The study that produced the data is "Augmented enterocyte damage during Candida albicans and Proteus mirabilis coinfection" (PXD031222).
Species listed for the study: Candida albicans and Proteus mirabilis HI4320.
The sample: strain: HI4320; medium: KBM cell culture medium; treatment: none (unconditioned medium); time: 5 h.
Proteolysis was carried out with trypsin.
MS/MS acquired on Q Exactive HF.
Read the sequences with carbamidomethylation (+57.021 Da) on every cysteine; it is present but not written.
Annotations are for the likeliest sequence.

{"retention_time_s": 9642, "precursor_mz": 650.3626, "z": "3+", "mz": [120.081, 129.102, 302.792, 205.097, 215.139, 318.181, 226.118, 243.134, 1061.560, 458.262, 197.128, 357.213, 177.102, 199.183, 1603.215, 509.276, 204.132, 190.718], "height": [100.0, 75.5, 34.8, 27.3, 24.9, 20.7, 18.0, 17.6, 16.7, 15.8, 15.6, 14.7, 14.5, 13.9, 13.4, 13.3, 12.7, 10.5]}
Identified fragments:
509.276 → y4
1061.560 → y9
205.097 → b2 +FG
318.181 → b3 +L
129.102 → y1-H2O
177.102 → a2
197.128 → LT-H2O internal
215.139 → LT internal
357.213 → DKL internal
458.262 → LTDK internal
120.081 → imm. F
Possible identities:
* FGLLTDKLPNLLDFQSK: 0.90
Monoisotopic mass: 1948.0670 Da | Intensity explained: 74% | Protein match: NAD-dependent malic enzyme (maeA, B4ESY2) | Species: Proteus mirabilis | Measured neutral mass: 1948.066 Da | Residues the ladder does not order: F1-G2, L4-L8, P9-D13, F14-K17